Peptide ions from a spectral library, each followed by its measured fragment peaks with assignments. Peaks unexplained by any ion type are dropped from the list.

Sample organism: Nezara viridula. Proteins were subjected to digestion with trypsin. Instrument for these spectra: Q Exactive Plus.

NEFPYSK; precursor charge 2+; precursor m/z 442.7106
70.066 33 imm P
84.045 6 imm E-H2O
84.081 12 imm K-NH3
87.056 31 a1
102.055 17 imm E
120.081 40 imm F
129.102 19 y1-H2O
130.086 8 y1-NH3
136.076 11 imm Y
147.113 16 y1
216.098 39 a2
216.133 8 y2-H2O
226.082 20 b2-H2O
233.128 8 internal-PY-CO
234.145 39 y2
244.092 34 b2
245.128 5 internal-FP
247.634 7 y4 2+
261.124 7 internal-PY
348.154 10 internal-PYS
391.158 7 b3
397.208 16 y3
476.251 6 y4-H2O
494.260 100 y4
623.318 9 y5-H2O
641.327 34 y5
P(correct): 99%

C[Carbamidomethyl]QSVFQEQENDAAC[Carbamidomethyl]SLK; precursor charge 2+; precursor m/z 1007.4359
147.113 8 y1
258.107 5 internal-QE
260.196 11 y2
272.069 9 b2-NH3
276.135 8 internal-FQ
289.096 90 b2
347.231 10 y3
358.118 78 b3-H2O
359.104 6 b3-NH3
376.128 56 b3
457.186 82 b4-H2O
475.198 24 b4
507.260 38 y4
578.294 28 y5
604.255 6 b5-H2O
622.265 7 b5
649.336 33 y6
764.365 7 y7
878.398 28 y8
998.926 9 prec-NH3 2+
1118.478 11 b9-H2O
1135.512 34 y10
1246.518 10 y11-H2O
1264.552 53 y11
1375.584 29 y12-NH3
1392.608 44 y12
1539.680 100 y13
1638.739 21 y14
1725.782 41 y15
P(correct): 99%

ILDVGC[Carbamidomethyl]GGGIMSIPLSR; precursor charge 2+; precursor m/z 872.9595
133.043 3 imm C(cam)
171.113 3 internal-GI
175.119 5 y1
199.180 17 a2
227.175 12 b2
262.149 3 y2
317.129 3 internal-VGC[Carbamidomethyl]
342.201 47 b3
413.275 4 a4
441.272 4 b4
455.263 4 y4-NH3
472.287 100 y4
585.369 10 y5
672.402 19 y6
803.440 32 y7
829.389 5 b9
916.529 4 y8
973.548 5 y9
974.552 5 y9 isotope
1030.562 10 y10
1087.585 31 y11
1247.634 21 y12
1304.643 63 y13
1403.709 4 y14
1518.740 12 y15
P(correct): 99%

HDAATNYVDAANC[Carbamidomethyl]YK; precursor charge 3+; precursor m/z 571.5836
129.102 26 y1-H2O
130.086 3 y1-NH3
136.076 100 imm Y
147.113 15 y1
310.177 4 y2
387.164 3 b7 2+
395.166 8 b4
470.209 9 y3
478.203 4 b5-H2O
496.212 3 b5
584.251 9 y4
592.245 15 b6-H2O
610.258 56 b6
655.289 18 y5
726.323 18 y6
745.332 9 a7
756.290 6 b7-NH3
773.323 39 b7
841.351 68 y7
940.422 11 y8
P(correct): 99%

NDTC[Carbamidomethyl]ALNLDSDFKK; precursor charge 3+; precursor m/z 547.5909
120.081 24 imm F
129.102 61 y1-H2O
130.086 16 y1-NH3
133.043 15 imm C(cam)
147.113 29 y1
157.133 11 internal-AL-CO
185.129 9 internal-AL
200.139 18 internal-LN-CO
201.123 9 internal-LD-CO
202.082 38 a2
204.080 22 internal-C[Carbamidomethyl]A-CO
213.050 11 b2-NH3
228.134 18 internal-LN
229.117 13 internal-LD
230.077 51 b2
232.075 27 internal-C[Carbamidomethyl]A
262.085 24 internal-TC[Carbamidomethyl]
275.207 16 y2
276.172 15 internal-FK
312.670 15 y5 2+
318.093 8 internal-DSD
331.123 9 b3
333.122 29 internal-TC[Carbamidomethyl]A
345.158 14 internal-C[Carbamidomethyl]AL
422.277 33 y3
483.748 16 y8 2+
537.302 12 y4
540.292 14 y9 2+
544.179 9 b5-H2O
562.190 20 b5
575.809 27 y10 2+
624.335 61 y5
647.308 11 y11-NH3 2+
655.825 26 y11 2+
675.275 10 b6
706.346 26 y12 2+
721.350 13 y6-H2O
739.361 100 y6
852.444 58 y7
949.459 16 y8-NH3
966.486 78 y8
1062.551 11 y9-NH3
1079.571 37 y9
1150.608 25 y10
P(correct): 99%